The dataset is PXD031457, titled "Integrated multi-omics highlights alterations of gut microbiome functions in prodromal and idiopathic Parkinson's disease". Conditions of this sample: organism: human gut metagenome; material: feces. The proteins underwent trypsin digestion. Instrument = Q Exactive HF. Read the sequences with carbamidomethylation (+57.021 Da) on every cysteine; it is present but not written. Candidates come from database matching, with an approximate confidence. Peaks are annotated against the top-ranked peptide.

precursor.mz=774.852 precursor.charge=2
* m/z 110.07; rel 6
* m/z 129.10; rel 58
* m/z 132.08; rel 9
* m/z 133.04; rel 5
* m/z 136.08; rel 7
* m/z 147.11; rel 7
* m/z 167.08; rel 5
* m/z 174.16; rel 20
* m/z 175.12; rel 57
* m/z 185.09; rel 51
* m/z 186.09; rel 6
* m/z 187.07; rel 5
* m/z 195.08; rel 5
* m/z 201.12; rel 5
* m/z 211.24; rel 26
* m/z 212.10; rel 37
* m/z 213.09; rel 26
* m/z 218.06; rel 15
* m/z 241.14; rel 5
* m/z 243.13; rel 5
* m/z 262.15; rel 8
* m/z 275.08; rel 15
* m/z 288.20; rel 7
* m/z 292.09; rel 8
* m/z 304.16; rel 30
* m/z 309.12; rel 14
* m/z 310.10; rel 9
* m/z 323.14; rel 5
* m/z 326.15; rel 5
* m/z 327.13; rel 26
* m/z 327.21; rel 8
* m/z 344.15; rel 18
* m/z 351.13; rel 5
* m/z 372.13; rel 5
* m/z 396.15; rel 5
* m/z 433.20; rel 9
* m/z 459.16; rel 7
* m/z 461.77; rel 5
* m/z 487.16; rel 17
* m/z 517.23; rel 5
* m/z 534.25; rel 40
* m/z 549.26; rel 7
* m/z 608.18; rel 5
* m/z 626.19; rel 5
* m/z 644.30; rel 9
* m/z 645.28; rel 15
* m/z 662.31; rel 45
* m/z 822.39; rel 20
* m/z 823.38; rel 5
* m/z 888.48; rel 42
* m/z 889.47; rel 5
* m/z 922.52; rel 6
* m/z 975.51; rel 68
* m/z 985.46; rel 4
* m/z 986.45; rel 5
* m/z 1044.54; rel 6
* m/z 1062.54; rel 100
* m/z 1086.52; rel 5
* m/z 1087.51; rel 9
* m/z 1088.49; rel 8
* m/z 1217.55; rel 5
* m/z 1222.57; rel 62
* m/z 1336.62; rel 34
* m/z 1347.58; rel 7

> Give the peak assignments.
immonium C(cam) (133.04), y1 (175.12), a2 (185.09), b2-18 (195.08), SI internal (201.12), PN internal (212.10), b2 (213.09), NC internal (275.08), y2 (304.16), b3-18 (309.12), b3-17 (310.10), b3 (327.13), PNC internal (372.13), y3 (433.20), a4 (459.16), b4 (487.16), y4 (534.25), y5-18 (644.30), y5-17 (645.28), y5 (662.31), y7 (888.48), y8 (975.51), y9-18 (1044.54), y9 (1062.54), y10 (1222.57), y11 (1336.62)

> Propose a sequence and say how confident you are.
1. DPNCSSILQTEER: confident, 99%

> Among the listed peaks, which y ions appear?
y1, y2, y3, y4, y5, y7, y8, y9, y10 and y11.